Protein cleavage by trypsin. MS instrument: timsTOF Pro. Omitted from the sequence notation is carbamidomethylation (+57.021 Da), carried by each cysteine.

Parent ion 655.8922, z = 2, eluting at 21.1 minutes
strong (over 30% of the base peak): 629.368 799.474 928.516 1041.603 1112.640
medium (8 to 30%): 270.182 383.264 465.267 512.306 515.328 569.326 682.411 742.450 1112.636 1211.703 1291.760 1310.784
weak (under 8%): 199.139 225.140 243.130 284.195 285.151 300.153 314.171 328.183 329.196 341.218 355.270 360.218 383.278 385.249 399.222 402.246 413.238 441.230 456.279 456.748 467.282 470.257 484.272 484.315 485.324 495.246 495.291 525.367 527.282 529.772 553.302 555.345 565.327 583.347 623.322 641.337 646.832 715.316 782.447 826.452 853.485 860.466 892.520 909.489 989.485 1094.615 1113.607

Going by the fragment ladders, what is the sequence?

The uncharged mass of the precursor at m/z 655.8922 (2+) is 1309.770 Da.

y fragments, read from the C-terminus, starting with one water and one proton (19.018):
y 402.246: +383.228 = residues left unassigned
y 515.328: +113.082 = L/I
y 629.368: +114.040 = N
y 742.450: +113.082 = L/I
y 799.474: +57.024 = G
y 928.516: +129.042 = E
y 1041.603: +113.087 = L/I
y 1112.640: +71.037 = A
y 1211.703: +99.063 = V
The whole peptide (MH+) lies 99.07 above the last y ion, matching V

b series from the N-terminal end, starting value H+ (1.007):
b 270.182: +269.175 = a gap consistent with L/I + R
b 383.264: +113.082 = L/I
b 512.306: +129.042 = E
b 569.326: +57.020 = G
b 682.411: +113.085 = L/I

These steps get as far as VVALEGLNL[383.228], leaving the gaps open. Leu and Ile weigh the same, so both are written L.

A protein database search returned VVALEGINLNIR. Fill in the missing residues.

The gap of 383.228 is NIR, calculated 383.228.
Peptide mass: 1309.772 Da (calculated).

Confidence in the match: 99%
Marked peaks: 270.182 [b3]; 284.195 [internal VAL]; 300.153 [internal LEG]; 314.171 [internal ALE]; 341.218 [internal INL]; 355.270 [a4]; 383.264 [b4]; 402.246 [y3]; 413.238 [internal VALE]; 512.306 [b5]; 515.328 [y4]; 569.326 [b6]; 629.368 [y5]; 682.411 [b7]; 742.450 [y6]; 782.447 [y7-NH3]; 799.474 [y7]; 892.520 [b9-NH3]; 928.516 [y8]; 1041.603 [y9]; 1094.615 [y10-H2O]; 1112.640 [y10]; 1211.703 [y11]